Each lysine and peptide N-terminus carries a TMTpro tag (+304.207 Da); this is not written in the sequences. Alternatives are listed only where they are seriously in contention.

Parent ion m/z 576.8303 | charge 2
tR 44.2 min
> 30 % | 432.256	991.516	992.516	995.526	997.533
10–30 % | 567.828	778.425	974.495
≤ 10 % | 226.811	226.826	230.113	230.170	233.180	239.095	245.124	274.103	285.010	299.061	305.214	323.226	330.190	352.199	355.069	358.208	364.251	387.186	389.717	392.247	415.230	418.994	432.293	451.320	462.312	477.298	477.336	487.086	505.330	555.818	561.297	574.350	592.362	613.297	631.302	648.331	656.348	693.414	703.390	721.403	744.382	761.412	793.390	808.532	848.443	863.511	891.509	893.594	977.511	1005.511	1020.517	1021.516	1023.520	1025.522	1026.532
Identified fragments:
y4 432.256
y5 561.297
y6 648.331
y7 761.412
b1 392.247
b2 505.330
b3 592.362
b4 721.403
b5 778.425
b6 891.509
y2-NH3 245.124
y3-NH3 358.208
y4-NH3 415.230
y6-NH3 631.302
y7-NH3 744.382
b3-H2O 574.350
b4-H2O 703.390
a1 364.251
a2 477.336
a4 693.414
a6 863.511
precursor-H2O++ 567.828
internal SEG 274.103
internal ISEG 387.186
intact tag 305.214
ID: SISEGLSR - high, 99%
Modified residues: only the fixed ones | Formula: C42[13C]7H86N12[15N]2O17 | Mass error: -0.9 ppm | Matched intensity: 28% | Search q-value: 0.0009 | Stretches of unproven order: S7-R8

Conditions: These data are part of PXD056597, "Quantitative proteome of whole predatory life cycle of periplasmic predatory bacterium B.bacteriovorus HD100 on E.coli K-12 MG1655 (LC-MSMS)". Sample: Bdellovibrio bacteriovorus HD100. Recorded for this sample: strain: HD100 and K-12 MG1655; material: cell pellet; genotype: wild type; medium: Ca/HEPES buffer. The sample was digested using trypsin. Instrument of acquisition: Orbitrap Fusion Lumos.